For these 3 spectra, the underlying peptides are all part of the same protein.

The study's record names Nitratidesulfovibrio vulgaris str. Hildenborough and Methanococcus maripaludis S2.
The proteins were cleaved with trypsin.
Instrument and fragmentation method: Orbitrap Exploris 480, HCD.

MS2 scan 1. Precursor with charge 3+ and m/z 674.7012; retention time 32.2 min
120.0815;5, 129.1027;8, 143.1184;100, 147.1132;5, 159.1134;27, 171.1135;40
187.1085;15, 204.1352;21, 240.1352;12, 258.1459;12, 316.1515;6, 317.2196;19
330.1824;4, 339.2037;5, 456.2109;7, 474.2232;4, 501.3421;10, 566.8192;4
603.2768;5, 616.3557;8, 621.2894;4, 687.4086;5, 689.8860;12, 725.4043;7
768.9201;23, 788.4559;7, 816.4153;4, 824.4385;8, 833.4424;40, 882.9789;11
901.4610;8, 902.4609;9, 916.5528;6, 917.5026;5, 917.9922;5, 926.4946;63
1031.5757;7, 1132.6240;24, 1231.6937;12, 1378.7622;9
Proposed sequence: AVSVESAFVTDKTADAILGK 0.99
Fragment assignments:
- Imm-F, 120.08
- y1-H2O, 129.10
- a2, 143.12
- y1, 147.11
- y3 2+, 159.11
- b2, 171.11
- y2-NH3, 187.11
- y2, 204.14
- b3-H2O, 240.14
- b3, 258.15
- internal SVE, 316.15
- y3, 317.22
- b4-H2O, 339.20
- y5, 501.34
- y11 2+, 566.82
- y7, 687.41
- y13 2+, 689.89
- y14 2+, 725.40
- y15 2+, 768.92
- y8, 788.46
- y16-H2O 2+, 824.44
- y16 2+, 833.44
- y17 2+, 882.98
- b18-NH3 2+, 901.46
- y9, 916.55
- y18 2+, 926.49
- y10, 1031.58
- y11, 1132.62
- y12, 1231.69
- y13, 1378.76

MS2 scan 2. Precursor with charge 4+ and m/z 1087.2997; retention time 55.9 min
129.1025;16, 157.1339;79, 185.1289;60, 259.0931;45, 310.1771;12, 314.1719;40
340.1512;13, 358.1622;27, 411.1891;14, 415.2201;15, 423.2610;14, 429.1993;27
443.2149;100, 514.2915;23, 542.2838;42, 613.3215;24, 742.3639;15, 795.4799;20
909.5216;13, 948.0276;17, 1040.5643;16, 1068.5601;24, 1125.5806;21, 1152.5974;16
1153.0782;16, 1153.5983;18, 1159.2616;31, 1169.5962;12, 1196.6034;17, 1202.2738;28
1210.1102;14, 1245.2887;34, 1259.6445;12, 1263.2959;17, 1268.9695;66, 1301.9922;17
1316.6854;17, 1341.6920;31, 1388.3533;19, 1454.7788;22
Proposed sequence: AIEEVAEETGNPEFAKLVDYMDKGAAIIATEMNPFKLYK 0.99
Fragment assignments:
- y1-H2O, 129.10
- a2, 157.13
- b2, 185.13
- internal EE, 259.09
- y2, 310.18
- b3, 314.17
- internal EEV-H2O, 340.15
- internal EEV, 358.16
- a4, 415.22
- y3, 423.26
- internal EEVA, 429.20
- b4, 443.21
- a5, 514.29
- b5, 542.28
- b6, 613.32
- b7, 742.36
- y6, 795.48
- y7, 909.52
- y17 2+, 948.03
- y8, 1040.56
- y28 3+, 1068.56
- y30 3+, 1125.58
- y20 2+, 1152.60
- y31 3+, 1159.26
- y9, 1169.60
- y32 3+, 1202.27
- y21 2+, 1210.11
- y33 3+, 1245.29
- y22 2+, 1259.64
- y34 3+, 1268.97
- y35 3+, 1301.99
- y11, 1341.69
- y12, 1454.78

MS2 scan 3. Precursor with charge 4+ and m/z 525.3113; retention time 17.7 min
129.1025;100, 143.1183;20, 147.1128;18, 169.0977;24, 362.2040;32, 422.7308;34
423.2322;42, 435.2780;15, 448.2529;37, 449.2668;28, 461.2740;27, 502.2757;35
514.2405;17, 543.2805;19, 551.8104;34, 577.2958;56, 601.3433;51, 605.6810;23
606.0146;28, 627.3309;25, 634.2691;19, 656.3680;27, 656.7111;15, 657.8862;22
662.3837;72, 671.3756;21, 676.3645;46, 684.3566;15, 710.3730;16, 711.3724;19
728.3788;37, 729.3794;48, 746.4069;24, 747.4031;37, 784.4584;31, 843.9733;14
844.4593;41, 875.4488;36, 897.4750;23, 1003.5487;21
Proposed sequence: IGIKEDKIVVKEGEVVSQK 0.99
Fragment assignments:
- y1-H2O, 129.10
- a2, 143.12
- y1, 147.11
- y3, 362.20
- y4, 461.27
- y9 2+, 502.28
- y10 2+, 551.81
- y11 2+, 601.34
- y16 3+, 605.68
- y16 3+ isotope, 606.01
- b6, 656.37
- y12 2+, 657.89
- y18 3+, 662.38
- y6-H2O, 671.38
- y7-NH3, 729.38
- y7, 746.41
- b7, 784.46
- y15 2+, 843.97
- y8, 875.45
- y9, 1003.55

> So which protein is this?
Large ribosomal subunit protein uL10 (rpl10, Q6M0L1, Methanococcus maripaludis).

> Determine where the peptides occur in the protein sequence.
AIEEVAEETGNPEFAKLVDYMDKGAAIIATEMNPFKLYK (68-106), IGIKEDKIVVKEGEVVSQK (159-177), AVSVESAFVTDKTADAILGK (257-276).

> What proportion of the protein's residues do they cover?
The coverage comes to 78 of 335 residues, or 23%.